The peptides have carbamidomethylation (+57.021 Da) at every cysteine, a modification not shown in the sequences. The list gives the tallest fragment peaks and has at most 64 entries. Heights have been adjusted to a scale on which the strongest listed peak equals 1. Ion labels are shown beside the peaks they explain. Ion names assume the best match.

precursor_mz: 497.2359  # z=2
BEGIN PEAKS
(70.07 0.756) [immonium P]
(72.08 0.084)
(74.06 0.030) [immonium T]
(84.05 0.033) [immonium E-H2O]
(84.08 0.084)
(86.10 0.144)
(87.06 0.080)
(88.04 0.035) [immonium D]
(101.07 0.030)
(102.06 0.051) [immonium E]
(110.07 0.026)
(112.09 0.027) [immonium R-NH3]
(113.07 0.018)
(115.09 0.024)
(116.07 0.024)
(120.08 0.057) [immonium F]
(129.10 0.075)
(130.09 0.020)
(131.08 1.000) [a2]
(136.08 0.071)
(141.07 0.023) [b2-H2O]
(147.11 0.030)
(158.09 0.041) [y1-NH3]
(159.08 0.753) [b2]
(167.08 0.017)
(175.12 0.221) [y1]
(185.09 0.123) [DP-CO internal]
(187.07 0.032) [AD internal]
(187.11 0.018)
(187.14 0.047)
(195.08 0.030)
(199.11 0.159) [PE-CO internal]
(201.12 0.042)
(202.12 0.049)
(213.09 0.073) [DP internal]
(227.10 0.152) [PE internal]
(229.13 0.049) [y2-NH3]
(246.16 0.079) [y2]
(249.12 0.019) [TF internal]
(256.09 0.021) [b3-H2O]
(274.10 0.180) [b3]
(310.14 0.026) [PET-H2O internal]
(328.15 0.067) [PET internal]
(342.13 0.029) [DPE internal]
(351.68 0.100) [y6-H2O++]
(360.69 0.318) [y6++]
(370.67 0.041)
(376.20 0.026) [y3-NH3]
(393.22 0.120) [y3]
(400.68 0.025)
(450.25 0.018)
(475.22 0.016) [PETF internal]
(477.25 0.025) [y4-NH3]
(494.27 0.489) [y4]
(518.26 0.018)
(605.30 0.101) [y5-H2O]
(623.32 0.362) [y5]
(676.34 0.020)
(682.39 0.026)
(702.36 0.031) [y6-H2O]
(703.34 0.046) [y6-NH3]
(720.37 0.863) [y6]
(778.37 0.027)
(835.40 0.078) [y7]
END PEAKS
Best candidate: SADPETFAR, probability 99%
Formula: C42H64N12O16
Mass error: +0.9 ppm
Explained intensity: 86%
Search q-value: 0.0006
Neutral mass: 992.457 Da
Order not shown by the fragments: S1-A2

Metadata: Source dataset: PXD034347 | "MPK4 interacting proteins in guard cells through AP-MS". The specimen is from Arabidopsis thaliana. The sample: treatment: bait: anti-FLAG immunoprecipitation; extract: anti-FLAG immunoprecipitate. Cleavage enzyme: trypsin. The peptide ions were fragmented by HCD; the mass spectrometer was Q Exactive.